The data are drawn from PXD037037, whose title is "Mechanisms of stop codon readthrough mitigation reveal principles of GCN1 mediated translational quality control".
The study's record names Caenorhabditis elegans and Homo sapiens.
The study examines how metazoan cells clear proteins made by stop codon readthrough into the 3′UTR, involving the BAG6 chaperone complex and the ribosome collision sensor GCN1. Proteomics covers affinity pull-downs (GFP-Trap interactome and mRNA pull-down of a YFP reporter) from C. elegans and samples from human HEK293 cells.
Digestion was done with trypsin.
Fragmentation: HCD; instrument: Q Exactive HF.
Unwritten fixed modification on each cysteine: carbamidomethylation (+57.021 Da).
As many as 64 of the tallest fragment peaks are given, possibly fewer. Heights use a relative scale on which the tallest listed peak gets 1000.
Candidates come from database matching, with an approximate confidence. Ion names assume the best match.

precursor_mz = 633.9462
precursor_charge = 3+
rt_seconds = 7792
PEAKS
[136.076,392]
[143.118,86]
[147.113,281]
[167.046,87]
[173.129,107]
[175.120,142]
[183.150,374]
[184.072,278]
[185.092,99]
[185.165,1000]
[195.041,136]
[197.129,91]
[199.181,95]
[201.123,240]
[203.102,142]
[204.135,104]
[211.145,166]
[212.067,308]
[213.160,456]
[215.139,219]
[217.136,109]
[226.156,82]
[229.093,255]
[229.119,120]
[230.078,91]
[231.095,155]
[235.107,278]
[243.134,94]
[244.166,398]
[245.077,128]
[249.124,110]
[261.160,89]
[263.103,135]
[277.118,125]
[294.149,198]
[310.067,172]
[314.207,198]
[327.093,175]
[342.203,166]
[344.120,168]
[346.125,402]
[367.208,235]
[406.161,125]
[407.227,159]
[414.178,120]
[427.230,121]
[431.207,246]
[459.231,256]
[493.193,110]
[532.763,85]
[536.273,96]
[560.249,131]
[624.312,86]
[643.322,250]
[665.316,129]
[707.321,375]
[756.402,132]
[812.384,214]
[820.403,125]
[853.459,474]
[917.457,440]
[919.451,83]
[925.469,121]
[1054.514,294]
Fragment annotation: 147.113: y1 | 294.149: y2 | 431.207: y3 | 560.249: y4 | 707.321: y5 | 820.403: y6 | 917.457: y7 | 459.231: y7++ | 532.763: y8++ | 229.093: b2 | 344.120: b3 | 277.118: y2-NH3 | 367.208: y3-CH4SO | 414.178: y3-NH3 | 643.322: y5-CH4SO | 756.402: y6-CH4SO | 853.459: y7-CH4SO | 427.230: y7-CH4SO++ | 212.067: b2-NH3 | 327.093: b3-NH3 | 346.125: int(TED) | 493.193: int(DFTE) | 624.312: int(PIFEH)
Match: NNDFTEDFPIFEHM(ox)K (confidence 99%)
Formula: C85H118N20O28S
Monoisotopic mass: 1898.8145 Da
Matched intensity: 40%
Bond coverage: 10 of 14
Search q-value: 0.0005
Taxon: Caenorhabditis elegans
Measured neutral mass: 1898.817 Da
Order taken from the database: F4-D7